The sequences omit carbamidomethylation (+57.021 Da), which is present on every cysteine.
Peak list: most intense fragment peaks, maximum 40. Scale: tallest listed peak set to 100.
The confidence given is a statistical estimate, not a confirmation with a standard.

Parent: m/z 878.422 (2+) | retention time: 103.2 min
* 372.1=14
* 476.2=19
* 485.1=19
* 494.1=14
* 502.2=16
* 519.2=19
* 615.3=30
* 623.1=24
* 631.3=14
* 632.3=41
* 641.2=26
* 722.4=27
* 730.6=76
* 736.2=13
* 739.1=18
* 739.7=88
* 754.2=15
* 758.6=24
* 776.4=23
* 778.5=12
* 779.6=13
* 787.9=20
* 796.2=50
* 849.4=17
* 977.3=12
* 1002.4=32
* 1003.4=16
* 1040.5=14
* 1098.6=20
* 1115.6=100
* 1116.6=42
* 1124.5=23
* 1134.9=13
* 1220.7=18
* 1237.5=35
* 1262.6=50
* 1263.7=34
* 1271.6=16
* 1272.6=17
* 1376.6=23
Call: DQQLFKNQIFNTME (99%)
Mods: none
Monoisotopic mass: 1754.8298 Da
Matched intensity: 49%
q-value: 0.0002
Protein: Uncharacterized protein C4.03c (SPBC4.03c, Q9USS7)
Residues: 128-141
Neutral mass: 1754.829 Da
Stretches of unproven order: D1-Q3, K6-Q8, T12-E14
Interpreted peaks:
* 494.1 = y4
* 641.2 = y5
* 754.2 = y6
* 1124.5 = y9
* 1271.6 = y10
* 372.1 = b3
* 485.1 = b4
* 632.3 = b5
* 1002.4 = b8
* 1115.6 = b9
* 1262.6 = b10
* 1376.6 = b11
* 476.2 = y4-H2O
* 615.3 = b5-NH3
* 1098.6 = b9-NH3
* 1003.4 = b8 isotope
* 1116.6 = b9 isotope
* 1263.7 = b10 isotope

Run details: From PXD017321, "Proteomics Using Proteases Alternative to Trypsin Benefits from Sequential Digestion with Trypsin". The biological material was derived from Schizosaccharomyces pombe OY26. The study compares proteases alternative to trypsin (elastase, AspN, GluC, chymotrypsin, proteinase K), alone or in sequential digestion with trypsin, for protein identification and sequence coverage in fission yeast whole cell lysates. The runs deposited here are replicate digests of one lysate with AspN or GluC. Conditions of this sample: strain: oy26; material: whole cell lysate; extract: in-gel digest with GluC. enzyme=Glu-C. Spectra from LTQ Orbitrap Elite, fragmentation method CID. MS2 resolution: low (0.5 m/z tolerance).